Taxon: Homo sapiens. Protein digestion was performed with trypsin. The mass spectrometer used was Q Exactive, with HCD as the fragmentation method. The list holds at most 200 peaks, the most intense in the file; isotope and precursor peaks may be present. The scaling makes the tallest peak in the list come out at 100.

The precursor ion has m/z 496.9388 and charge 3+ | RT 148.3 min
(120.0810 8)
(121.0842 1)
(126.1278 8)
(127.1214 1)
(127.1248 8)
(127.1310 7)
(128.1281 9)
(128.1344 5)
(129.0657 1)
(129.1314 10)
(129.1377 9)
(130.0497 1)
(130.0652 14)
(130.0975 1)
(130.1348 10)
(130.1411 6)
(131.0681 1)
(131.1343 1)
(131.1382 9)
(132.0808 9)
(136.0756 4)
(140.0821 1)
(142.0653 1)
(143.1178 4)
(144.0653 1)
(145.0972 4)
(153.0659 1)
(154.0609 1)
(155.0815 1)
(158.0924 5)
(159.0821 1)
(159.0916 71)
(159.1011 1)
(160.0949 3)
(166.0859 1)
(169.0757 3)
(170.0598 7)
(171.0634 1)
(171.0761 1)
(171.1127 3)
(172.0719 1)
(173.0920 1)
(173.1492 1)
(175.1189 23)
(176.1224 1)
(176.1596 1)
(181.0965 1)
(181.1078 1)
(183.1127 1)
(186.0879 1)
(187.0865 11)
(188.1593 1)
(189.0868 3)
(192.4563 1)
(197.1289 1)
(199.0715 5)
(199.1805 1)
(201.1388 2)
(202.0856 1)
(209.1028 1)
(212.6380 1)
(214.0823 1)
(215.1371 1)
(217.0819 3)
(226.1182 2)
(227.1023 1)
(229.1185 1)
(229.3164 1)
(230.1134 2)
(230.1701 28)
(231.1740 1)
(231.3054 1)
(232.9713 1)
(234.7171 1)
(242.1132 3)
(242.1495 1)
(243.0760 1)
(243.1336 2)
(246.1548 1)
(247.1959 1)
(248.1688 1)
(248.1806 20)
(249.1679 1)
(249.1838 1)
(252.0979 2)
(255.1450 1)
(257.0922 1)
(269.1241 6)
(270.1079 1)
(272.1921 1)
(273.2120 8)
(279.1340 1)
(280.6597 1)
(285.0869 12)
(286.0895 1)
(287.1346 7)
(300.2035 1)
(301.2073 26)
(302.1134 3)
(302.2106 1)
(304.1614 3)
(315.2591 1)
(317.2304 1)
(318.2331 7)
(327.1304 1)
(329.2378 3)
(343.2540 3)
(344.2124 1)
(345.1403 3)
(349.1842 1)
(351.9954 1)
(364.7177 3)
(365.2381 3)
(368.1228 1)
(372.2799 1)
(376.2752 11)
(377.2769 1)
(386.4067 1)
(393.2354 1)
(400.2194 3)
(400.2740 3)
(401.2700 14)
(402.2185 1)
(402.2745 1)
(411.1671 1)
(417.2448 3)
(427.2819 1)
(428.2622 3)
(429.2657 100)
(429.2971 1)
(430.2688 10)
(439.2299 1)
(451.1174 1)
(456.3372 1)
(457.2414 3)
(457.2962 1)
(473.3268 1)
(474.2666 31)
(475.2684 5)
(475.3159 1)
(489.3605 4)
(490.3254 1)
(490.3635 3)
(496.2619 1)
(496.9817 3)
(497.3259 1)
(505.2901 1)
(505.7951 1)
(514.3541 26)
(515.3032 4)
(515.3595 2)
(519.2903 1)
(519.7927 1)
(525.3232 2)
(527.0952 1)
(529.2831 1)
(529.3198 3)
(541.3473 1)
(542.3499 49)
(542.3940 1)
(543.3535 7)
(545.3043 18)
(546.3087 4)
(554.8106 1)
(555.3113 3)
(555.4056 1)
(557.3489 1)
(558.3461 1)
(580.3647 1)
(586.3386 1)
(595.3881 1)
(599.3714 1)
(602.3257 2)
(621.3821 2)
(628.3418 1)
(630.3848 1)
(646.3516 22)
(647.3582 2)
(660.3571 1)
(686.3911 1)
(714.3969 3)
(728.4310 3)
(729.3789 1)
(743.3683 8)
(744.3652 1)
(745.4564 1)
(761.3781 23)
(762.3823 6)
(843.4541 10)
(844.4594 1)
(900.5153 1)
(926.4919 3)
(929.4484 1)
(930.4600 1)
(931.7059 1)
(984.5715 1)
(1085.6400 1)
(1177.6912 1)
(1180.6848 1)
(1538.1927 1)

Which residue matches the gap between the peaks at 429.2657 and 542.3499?
The gap amounts to 113.0842; the matching residue is leucine or isoleucine (L/I) at residue mass 113.0841.

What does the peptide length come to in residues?
11 residues in total.

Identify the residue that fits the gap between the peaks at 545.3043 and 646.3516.
Gap of 101.0473 observed, consistent with residue mass 101.0477 for threonine (T).

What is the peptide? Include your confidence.
- [TMT6plex]-AQIWDTAGLER | 99%

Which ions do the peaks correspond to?
429.2657: b2
159.0916: W immonium
542.3499: b3
474.2666: y4
230.1701: whole tag
514.3541: a3
301.2073: b1
761.3781: y7
175.1189: y1
646.3516: y6
545.3043: y5
401.2700: a2
130.1348: tag reporter
843.4541: b5
129.1314: tag reporter
430.2688: b2 M+1
129.1377: tag reporter
131.1382: tag reporter
128.1281: tag reporter
273.2120: a1
743.3683: y7-H2O
126.1278: tag reporter
127.1248: tag reporter
287.1346: y2-NH3
127.1310: tag reporter
543.3535: b3 M+1
130.1411: tag reporter
762.3823: y7 M+1
128.1344: tag reporter
475.2684: y4 M+1
158.0924: y1-NH3
199.0715: internal-DT-H2O
143.1178: internal-GL-CO
546.3087: y5 M+1
145.0972: internal-TA-CO
417.2448: y3
304.1614: y2
457.2414: y4-NH3
400.2194: y3-NH3
345.1403: internal-DTAG
160.0949: W immonium M+1
189.0868: internal-DT-CO
217.0819: internal-DT
171.1127: internal-GL
302.1134: internal-WD
926.4919: b6-H2O
728.4310: b4
243.1336: internal-LE
525.3232: b3-NH3
515.3595: a3 M+1
230.1134: internal-TAG
647.3582: y6 M+1
844.4594: b5 M+1
242.1495: internal-QI
744.3652: y7-H2O M+1
173.0920: internal-TA
302.2106: b1 M+1
402.2745: a2 M+1
628.3418: y6-H2O
929.4484: y8-H2O
231.1740: whole tag M+1
176.1224: y1 M+1
215.1371: internal-LE-CO
129.0657: internal-AG
930.4600: y8-H2O M+1
131.1343: tag reporter
155.0815: internal-TA-H2O
127.1214: tag reporter

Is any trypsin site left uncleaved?
Missed cleavages: none.

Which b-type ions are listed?
b1, b2, b3, b4 and b5.

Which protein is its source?
Ras-related protein Rab-25 (RAB25, P57735), residues 63 to 73.

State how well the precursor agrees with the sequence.
The calculated m/z equals 496.9385; accordingly, the error equals +0.7 ppm.